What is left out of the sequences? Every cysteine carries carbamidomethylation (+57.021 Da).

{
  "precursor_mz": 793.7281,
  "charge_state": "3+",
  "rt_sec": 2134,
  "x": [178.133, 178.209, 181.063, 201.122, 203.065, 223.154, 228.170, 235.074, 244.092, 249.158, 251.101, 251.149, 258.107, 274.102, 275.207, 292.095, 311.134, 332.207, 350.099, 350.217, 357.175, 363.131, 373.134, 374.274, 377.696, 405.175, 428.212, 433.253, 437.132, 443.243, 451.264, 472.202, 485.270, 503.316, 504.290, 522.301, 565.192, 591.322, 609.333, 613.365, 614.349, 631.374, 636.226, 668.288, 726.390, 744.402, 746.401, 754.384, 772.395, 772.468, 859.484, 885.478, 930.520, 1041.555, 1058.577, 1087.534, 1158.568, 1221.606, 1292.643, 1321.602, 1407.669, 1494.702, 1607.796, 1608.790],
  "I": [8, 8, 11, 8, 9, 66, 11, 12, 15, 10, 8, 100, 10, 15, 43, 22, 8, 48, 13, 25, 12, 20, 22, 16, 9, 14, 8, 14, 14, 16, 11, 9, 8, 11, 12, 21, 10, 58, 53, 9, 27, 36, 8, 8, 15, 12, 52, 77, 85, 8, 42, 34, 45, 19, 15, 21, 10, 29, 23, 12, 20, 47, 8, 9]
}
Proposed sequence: HLVTASYISDAM(+31.99)QALDQEVKK (90%)
Mods: dioxidation on M12
Chemical formula: C102H167N27O36S
Calculated mass: 2378.1788 Da
Intensity explained: 93%
Protein match: Saccharopine dehydrogenase (NADP(+), L-lysine-forming) (Fjoh_1364, A5FK66)
Organism: Flavobacterium johnsoniae
Neutral mass: 2378.162 Da
Residues the ladder does not order: H1-L2
Fragment matches:
201.122  int. VT
203.065  int. SD
223.154  a2
228.170  int. VK
235.074  int. AM(+31.99)
244.092  int. DQ
251.101  int. SY
251.149  b2
258.107  int. QE
274.102  int. SDA
275.207  y2
292.095  int. M(+31.99)Q
332.207  b3-H2O
350.099  int. DAM(+31.99)
350.217  b3
357.175  int. LDQ
363.131  int. AM(+31.99)Q
373.134  int. DQE
374.274  y3
377.696  b7-H2O++
428.212  int. QALD
433.253  b4-H2O
437.132  int. SDAM(+31.99)
443.243  b8++
451.264  b4
472.202  int. DQEV
485.270  int. QEVK
503.316  y4
504.290  b5-H2O
522.301  b5
591.322  b6-H2O
609.333  b6
613.365  y5-H2O
614.349  y5-NH3
631.374  y5
744.402  a7
746.401  y6
754.384  b7-H2O
772.395  b7
859.484  y7
885.478  b8
930.520  y8
1041.555  y9-NH3
1058.577  y9
1087.534  b10
1158.568  b11
1221.606  y10
1292.643  y11
1321.602  b12
1407.669  y12
1494.702  y13
1607.796  y14
1608.790  y14 isotope

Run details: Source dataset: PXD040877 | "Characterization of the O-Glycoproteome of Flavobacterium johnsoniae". Sample species: Flavobacterium johnsoniae UW101. Recorded for this sample: strain: UW101; material: soluble fraction; extract: SDS-PAGE gel bands, trypsin digest. Cleavage enzyme: trypsin. Spectra from Orbitrap Fusion Lumos.